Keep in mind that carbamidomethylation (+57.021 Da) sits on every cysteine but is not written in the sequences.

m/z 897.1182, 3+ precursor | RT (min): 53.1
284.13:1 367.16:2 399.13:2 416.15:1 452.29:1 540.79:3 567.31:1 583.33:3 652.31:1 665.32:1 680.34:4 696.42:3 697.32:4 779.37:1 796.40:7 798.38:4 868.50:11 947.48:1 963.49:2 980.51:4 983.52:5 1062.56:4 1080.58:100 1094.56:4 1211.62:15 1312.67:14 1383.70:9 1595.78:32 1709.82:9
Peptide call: WNDPAIVALNPDATMPDATITAVHR
Assignment confidence: firm, 99%
PTMs: none
Molecular formula: C118H185N33O37S
Theoretical neutral mass: 2688.3330 Da
Share of listed intensity explained: 96%
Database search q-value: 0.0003
Neutral mass: 2688.333 Da
Fragment assignments: 284.13 [int. DPA] | 399.13 [b3-NH3+] | 416.15 [b3+] | 452.29 [int. PAIVA] | 540.79 [y10++] | 583.33 [y5+] | 696.42 [y6+] | 697.32 [b6+] | 779.37 [b7-NH3+] | 796.40 [b7+] | 798.38 [y15++] | 868.50 [y8+] | 947.48 [y18++] | 963.49 [b9-NH3+] | 980.51 [b9+] | 983.52 [y9+] | 1062.56 [y10-H2O+] | 1080.58 [y10+] | 1094.56 [b10+] | 1211.62 [y11+] | 1312.67 [y12+] | 1383.70 [y13+] | 1595.78 [y15+] | 1709.82 [y16+]

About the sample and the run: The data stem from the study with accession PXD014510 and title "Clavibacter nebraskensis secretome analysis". The sample was prepared from Clavibacter nebraskensis NCPPB 2581. Conditions of this sample: material: bacterial secretome; strain: DOAB232 (weakly aggressive); medium: tomato xylem sap (non-host). Cleavage enzyme: trypsin. Recorded on Q Exactive.